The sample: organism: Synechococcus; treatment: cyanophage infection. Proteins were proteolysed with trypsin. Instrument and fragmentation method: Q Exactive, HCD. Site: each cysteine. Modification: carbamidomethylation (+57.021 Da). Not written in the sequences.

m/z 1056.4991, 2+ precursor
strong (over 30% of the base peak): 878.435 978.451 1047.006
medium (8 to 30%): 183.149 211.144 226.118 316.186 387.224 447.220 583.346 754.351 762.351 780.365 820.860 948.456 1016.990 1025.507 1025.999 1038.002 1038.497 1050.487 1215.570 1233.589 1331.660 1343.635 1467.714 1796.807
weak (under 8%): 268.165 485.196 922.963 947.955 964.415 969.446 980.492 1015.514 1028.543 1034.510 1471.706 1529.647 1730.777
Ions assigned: y3 316.186, y4 387.224, y6 583.346, y13 1343.635, y15 1471.706, b16 1529.647, y18 1730.777, b19 1796.807
Peptide candidates:
#1 GVPQSGDGAGEEPQPTPVAPLS plus a sodium ion in place of a proton (+21.982 Da), site not determined 40%
Measured neutral mass: 2110.984 Da